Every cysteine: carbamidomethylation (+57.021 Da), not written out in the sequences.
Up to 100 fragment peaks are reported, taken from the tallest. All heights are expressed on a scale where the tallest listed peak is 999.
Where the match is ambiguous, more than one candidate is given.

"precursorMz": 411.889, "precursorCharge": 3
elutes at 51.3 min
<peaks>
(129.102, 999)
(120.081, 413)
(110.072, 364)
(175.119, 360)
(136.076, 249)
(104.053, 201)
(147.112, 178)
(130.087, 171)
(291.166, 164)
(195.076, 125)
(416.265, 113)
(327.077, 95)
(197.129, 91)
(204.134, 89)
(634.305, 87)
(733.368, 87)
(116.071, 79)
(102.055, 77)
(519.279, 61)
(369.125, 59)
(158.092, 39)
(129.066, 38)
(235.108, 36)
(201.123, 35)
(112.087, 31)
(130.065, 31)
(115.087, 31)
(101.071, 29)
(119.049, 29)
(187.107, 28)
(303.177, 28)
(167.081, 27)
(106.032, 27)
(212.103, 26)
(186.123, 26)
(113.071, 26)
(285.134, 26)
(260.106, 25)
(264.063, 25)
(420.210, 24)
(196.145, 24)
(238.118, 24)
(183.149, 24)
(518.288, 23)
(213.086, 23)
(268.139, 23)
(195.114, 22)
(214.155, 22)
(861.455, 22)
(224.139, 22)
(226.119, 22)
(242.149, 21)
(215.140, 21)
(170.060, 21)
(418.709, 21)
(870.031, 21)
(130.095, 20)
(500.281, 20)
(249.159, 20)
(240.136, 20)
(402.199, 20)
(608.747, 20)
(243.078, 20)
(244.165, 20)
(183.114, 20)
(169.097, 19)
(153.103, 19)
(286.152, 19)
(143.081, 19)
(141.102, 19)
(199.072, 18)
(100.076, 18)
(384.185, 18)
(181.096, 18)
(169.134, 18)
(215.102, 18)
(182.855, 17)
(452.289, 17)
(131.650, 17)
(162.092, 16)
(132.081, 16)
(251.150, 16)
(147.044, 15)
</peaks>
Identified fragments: 147.112: y1, 204.134: y2, 291.166: y3, 420.210: y4, 519.279: y5, 634.305: y6, 733.368: y7, 861.455: y8, 260.106: b2, 251.150: b4 2+, 129.102: y1-H2O, 130.087: y1-NH3, 186.123: y2-H2O, 187.107: y2-NH3, 402.199: y4-H2O, 243.078: b2-NH3, 101.071: immonium Q, 102.055: immonium E, 104.053: immonium M
Best hit: MQLKVDVESGK
Estimated probability: 99%
Monoisotopic mass: 1232.6435 Da
Bonds covered: 9 of 10
Organism: Homo sapiens
Measured neutral mass: 1232.645 Da
Residues the ladder does not order: M1-Q2

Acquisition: In terms of species, the sample is from Homo sapiens. Recorded for this sample: material: peripheral blood mononuclear cells; treatment: inflammatory stimulation; extract: cytoplasmic protein fraction; method: Q Exactive, shotgun LC-MS/MS. The proteins had been digested by trypsin. Fragmentation was carried out by HCD.